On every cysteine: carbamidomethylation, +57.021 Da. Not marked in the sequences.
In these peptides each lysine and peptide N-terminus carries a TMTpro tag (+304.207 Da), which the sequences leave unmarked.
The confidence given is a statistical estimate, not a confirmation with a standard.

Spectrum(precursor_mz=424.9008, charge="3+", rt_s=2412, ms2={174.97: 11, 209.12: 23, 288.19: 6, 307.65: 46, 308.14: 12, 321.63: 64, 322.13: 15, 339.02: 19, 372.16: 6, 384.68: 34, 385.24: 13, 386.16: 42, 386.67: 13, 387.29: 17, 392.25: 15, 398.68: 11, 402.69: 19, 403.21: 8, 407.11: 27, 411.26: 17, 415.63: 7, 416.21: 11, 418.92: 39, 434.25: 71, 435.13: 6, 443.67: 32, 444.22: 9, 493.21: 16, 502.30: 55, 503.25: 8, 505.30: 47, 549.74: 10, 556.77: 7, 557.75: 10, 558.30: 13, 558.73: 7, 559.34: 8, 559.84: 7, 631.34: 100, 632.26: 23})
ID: EAHEDVLR
Match probability: 0.99
PTMs: only the fixed ones; Calculated mass: 1271.6795 Da; Explained intensity: 65%; Protein's organism: Streptomyces formicae; Residues the ladder does not order: none
Ion assignments: {"288.19": "y2", "321.63": "b3^2", "384.68": "y6^2", "386.16": "b4^2", "387.29": "y3", "411.26": "y7-18^2", "418.92": "p-18^3", "434.25": "b1", "435.13": "b1 13C", "443.67": "b5^2", "493.21": "b6^2", "502.30": "y4", "503.25": "y4 13C", "505.30": "b2", "549.74": "b7^2", "631.34": "y5", "632.26": "y5 13C"}

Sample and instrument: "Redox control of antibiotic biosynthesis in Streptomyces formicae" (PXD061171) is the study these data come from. The biological source of the sample is Streptomyces formicae. Sample conditions: material: whole-cell biomass; medium: SFM agar; time: 5 days growth. Peptides were generated by digestion with trypsin. Fragmentation: CID; instrument: Orbitrap Eclipse. Fragment masses are of low resolution, good to about 0.5 m/z.